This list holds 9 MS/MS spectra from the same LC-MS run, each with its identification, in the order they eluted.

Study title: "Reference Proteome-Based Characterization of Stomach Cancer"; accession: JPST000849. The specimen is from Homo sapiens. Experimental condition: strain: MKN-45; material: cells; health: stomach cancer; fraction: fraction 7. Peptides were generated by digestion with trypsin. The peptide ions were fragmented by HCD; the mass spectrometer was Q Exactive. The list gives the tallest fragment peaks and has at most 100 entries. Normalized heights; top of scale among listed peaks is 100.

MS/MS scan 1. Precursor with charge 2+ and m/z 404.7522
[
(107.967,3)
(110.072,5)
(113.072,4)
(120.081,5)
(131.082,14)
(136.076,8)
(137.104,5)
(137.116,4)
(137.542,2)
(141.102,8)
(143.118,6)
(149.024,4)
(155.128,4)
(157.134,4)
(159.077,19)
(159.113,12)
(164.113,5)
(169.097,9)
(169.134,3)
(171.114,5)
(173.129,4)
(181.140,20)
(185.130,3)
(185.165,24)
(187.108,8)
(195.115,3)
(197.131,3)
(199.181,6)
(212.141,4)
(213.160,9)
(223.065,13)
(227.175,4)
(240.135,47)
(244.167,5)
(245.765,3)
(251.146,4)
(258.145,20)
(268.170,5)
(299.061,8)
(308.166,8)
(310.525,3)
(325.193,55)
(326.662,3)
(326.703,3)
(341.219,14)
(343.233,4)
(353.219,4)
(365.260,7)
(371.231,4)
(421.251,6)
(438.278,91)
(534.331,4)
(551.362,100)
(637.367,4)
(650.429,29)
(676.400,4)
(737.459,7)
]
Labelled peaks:
181.140  y1 +R(+6.02)
268.170  y2 +S
325.193  y3 +G
438.278  y4 +L
551.362  y5 +L
650.429  y6 +V
737.459  y7 +S
159.077  b2 +AS
258.145  b3 +V
371.231  b4 +L
164.113  y1-NH3
251.146  y2-NH3
308.166  y3-NH3
421.251  y4-NH3
534.331  y5-NH3
240.135  b3-H2O
353.219  b4-H2O
131.082  a2
343.233  a4
143.118  int. LG-CO
159.113  int. SV-CO
169.097  int. SV-H2O
171.114  int. LG
185.165  int. VL-CO
187.108  int. SV
199.181  int. LL-CO
213.160  int. VL
227.175  int. LL
Ranking:
* ASVLLGSR(+6.02)	confident
Protein match: Nuclear pore complex protein Nup93 (NUP93, Q8N1F7)
Precursor neutral mass: 807.490 Da
Residues the ladder does not order: none

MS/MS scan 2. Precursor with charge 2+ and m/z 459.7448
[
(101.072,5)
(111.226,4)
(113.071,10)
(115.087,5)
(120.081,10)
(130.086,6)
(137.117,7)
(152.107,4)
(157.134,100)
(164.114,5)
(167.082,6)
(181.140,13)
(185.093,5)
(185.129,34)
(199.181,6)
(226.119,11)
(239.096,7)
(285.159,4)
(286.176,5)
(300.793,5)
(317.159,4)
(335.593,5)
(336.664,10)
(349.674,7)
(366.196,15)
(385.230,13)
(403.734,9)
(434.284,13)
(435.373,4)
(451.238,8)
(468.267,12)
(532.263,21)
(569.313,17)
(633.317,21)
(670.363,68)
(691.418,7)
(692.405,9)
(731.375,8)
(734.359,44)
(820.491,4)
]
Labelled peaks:
181.140  y1 +R(+6.02)
385.230  y3 +GF
532.263  y4 +M(+15.99)
633.317  y5 +T
317.159  y5^2+
734.359  y6 +T
185.129  b2 +AL
286.176  b3 +T
164.114  y1-NH3
468.267  y4-CH4SO
569.313  y5-CH4SO
285.159  y5-CH4SO^2+
670.363  y6-CH4SO
157.134  a2
451.238  precursor-NH3^2+
120.081  immonium F
Ranking:
* ALTTM(+15.99)GFR(+6.02)	confident
Protein match: Sorcin (SRI, P30626)
Precursor neutral mass: 917.475 Da
Residues the ladder does not order: A1-L2, G6-F7

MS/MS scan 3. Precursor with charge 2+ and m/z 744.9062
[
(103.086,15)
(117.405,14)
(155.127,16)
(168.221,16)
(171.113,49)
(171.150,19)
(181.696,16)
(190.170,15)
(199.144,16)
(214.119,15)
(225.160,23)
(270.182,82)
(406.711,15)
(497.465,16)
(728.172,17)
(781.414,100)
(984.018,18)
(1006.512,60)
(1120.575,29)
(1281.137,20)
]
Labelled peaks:
155.127  y1 +K(+8.01)
781.414  y6
1006.512  y8 +PQ
1120.575  y9 +N
171.113  b2 +VA
270.182  b3 +V
171.150  int. VV-CO
199.144  int. VV
214.119  int. VN
Ranking:
* VAVVNPQPQQWSK(+8.01)	confident
Protein match: Ras-associated and pleckstrin homology domains-containing protein 1 (RAPH1, Q70E73)
Precursor neutral mass: 1487.798 Da
Residues the ladder does not order: V1-A2, P6-Q7, P8-S12

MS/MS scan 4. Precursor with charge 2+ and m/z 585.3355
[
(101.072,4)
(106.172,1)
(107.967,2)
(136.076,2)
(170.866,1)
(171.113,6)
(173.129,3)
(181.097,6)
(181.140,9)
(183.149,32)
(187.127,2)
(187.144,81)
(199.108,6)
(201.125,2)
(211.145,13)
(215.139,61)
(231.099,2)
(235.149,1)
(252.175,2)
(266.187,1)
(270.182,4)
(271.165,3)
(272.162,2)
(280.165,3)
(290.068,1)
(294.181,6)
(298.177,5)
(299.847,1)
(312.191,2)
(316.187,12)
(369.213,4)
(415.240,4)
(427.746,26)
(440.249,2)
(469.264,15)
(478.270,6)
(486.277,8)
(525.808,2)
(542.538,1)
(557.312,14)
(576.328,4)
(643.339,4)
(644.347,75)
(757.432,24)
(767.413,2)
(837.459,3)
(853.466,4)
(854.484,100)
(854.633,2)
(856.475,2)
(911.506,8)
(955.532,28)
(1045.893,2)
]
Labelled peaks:
181.140  y1 +R(+6.02)
252.175  y2 +A
415.240  y3 +Y
486.277  y4 +A
557.312  y5 +A
644.347  y6 +S
757.432  y7 +I
854.484  y8 +P
427.746  y8^2+
955.532  y9 +T
478.270  y9^2+
215.139  b2 +TL
316.187  b3 +T
235.149  y2-NH3
837.459  y8-NH3
469.264  y9-H2O^2+
525.808  y10-H2O^2+
298.177  b3-H2O
187.144  a2
576.328  precursor-H2O^2+
171.113  int. TP-CO
173.129  int. IS-CO
181.097  int. TP-H2O
183.149  int. PI-CO
199.108  int. TP
201.125  int. IS
211.145  int. PI
272.162  int. ISA
294.181  int. LTP-H2O
312.191  int. LTP
369.213  int. PISA
440.249  int. PISAA
136.076  immonium Y
Ranking:
* TLTPISAAYAR(+6.02)	confident
Protein match: Bifunctional purine biosynthesis protein ATIC (ATIC, P31939)
Precursor neutral mass: 1168.656 Da
Residues the ladder does not order: T1-L2

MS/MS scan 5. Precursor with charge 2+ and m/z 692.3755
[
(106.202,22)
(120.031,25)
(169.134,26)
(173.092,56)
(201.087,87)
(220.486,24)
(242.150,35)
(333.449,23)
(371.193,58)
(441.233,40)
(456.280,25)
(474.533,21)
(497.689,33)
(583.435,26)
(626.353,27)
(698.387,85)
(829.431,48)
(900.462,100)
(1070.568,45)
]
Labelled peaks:
698.387  y8
829.431  y9 +M
900.462  y10 +A
1070.568  y12 +GI
201.087  b2 +AE
371.193  b4 +IG
173.092  a2
242.150  int. GIA
Ranking:
* AEIGIAMGSGTAVAK(+8.01)	fairly confident
Precursor neutral mass: 1382.736 Da
Residues the ladder does not order: A1-E2, G8-K15

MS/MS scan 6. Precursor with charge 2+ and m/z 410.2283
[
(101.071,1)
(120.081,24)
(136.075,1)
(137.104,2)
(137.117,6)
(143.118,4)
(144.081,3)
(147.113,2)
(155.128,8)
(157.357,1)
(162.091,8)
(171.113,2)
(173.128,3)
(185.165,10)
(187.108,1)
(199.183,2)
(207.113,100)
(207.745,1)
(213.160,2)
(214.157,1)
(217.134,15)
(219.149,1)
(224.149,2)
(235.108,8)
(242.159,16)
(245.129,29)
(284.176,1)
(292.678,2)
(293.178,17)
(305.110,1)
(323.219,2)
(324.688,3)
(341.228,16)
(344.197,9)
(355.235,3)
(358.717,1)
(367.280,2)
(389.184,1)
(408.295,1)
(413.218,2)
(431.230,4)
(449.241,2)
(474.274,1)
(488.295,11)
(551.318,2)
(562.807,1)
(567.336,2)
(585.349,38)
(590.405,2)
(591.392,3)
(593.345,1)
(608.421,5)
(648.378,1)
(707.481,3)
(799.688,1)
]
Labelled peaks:
155.128  y1 +K(+8.01)
242.159  y2 +S
341.228  y3 +V
488.295  y4 +F
585.349  y5 +P
293.178  y5^2+
235.108  b2 +SF
137.117  y1-H2O
224.149  y2-H2O
323.219  y3-H2O
567.336  y5-H2O
284.176  y5-H2O^2+
207.113  a2
187.108  int. VS
217.134  int. FP-CO
245.129  int. FP
344.197  int. PFV
431.230  int. PFVS
120.081  immonium F
Ranking:
* SFPFVSK(+8.01)	confident
Precursor neutral mass: 818.442 Da
Residues the ladder does not order: S1-F2

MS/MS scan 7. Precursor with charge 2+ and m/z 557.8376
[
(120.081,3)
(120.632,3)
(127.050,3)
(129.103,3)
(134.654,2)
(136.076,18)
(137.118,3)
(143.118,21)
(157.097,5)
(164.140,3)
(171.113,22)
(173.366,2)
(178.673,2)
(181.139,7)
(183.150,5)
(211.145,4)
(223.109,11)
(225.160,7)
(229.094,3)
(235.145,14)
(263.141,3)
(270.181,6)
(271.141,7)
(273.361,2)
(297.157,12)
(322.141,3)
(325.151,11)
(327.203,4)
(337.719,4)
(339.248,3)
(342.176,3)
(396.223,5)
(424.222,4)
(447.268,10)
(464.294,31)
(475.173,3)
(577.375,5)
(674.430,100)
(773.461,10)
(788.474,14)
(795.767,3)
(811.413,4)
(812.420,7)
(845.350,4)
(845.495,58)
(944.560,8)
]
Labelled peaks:
181.139  y1 +R(+6.02)
464.294  y4 +PSV
577.375  y5 +L
674.430  y6 +P
337.719  y6^2+
788.474  y7 +N
845.495  y8 +G
944.560  y9 +V
171.113  b2 +GL
270.181  b3 +V
327.203  b4 +G
447.268  y4-NH3
424.222  b5-NH3
143.118  a2
129.103  int. VG-CO
157.097  int. VG
183.150  int. PL-CO
211.145  int. PL
271.141  int. VGN
Ranking:
* GLVGNPLPSVR(+6.02)	confident
Protein match: HEAT repeat-containing protein 1 (HEATR1, Q9H583)
Precursor neutral mass: 1113.661 Da
Residues the ladder does not order: G1-L2, P8-V10

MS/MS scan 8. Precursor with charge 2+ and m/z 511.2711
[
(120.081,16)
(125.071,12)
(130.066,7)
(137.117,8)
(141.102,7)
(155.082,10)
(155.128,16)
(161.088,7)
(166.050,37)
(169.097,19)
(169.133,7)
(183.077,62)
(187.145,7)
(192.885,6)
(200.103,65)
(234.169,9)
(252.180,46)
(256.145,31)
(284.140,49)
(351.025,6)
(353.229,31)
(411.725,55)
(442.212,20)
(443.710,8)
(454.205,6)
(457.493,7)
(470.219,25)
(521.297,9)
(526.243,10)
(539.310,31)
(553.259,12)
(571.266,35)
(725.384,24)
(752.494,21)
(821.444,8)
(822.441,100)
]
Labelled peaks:
155.128  y1 +K(+8.01)
252.180  y2 +P
353.229  y3 +T
539.310  y4 +W
725.384  y5 +W
822.441  y6 +P
411.725  y6^2+
200.103  b2 +AQ
137.117  y1-H2O
234.169  y2-H2O
521.297  y4-H2O
183.077  b2-NH3
256.145  int. PW-CO
284.140  int. PW
470.219  int. PWW
571.266  int. PWWT
Ranking:
* AQPWWTPK(+8.01)	confident
Protein match: Aspartyl/asparaginyl beta-hydroxylase (ASPH, Q12797)
Precursor neutral mass: 1020.528 Da
Residues the ladder does not order: A1-Q2

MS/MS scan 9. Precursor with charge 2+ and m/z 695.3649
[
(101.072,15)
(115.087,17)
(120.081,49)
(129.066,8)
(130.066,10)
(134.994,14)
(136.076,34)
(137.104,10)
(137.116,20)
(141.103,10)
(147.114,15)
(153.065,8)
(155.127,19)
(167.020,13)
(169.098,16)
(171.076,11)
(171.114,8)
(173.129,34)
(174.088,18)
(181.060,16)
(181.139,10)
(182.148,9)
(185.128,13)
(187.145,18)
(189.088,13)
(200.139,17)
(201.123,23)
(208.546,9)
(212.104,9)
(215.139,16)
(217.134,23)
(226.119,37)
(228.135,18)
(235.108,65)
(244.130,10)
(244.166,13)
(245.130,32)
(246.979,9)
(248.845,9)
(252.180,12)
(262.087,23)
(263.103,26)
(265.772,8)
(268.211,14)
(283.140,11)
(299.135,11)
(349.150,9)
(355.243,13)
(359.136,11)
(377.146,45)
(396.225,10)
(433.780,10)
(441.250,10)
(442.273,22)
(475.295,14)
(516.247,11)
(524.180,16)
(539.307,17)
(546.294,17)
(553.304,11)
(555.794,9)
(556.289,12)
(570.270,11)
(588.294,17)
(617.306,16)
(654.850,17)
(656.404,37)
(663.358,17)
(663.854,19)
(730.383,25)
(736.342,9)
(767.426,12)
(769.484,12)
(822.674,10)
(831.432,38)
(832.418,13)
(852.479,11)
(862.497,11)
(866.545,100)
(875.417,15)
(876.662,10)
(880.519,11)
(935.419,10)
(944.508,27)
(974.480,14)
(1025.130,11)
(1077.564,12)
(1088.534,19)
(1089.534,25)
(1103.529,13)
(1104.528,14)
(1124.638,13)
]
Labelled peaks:
155.127  y1 +K(+8.01)
268.211  y2 +L
355.243  y3 +S
442.273  y4 +S
656.404  y6 +TI
769.484  y7 +L
866.545  y8 +P
433.780  y8^2+
263.103  b2 +DF
377.146  b3 +N
524.180  b4 +M(+15.99)
137.116  y1-H2O
555.794  y10-NH3^2+
359.136  b3-H2O
235.108  a2
349.150  a3
663.358  precursor-CH4SO^2+
120.081  immonium F
663.854  precursor-CH4SO^2+ isotope
Ranking:
* DFNM(+15.99)PLTISSLK(+8.01)	confident
Protein match: PDZ and LIM domain protein 5 (PDLIM5, Q96HC4)
Precursor neutral mass: 1388.715 Da
Residues the ladder does not order: D1-F2, T7-I8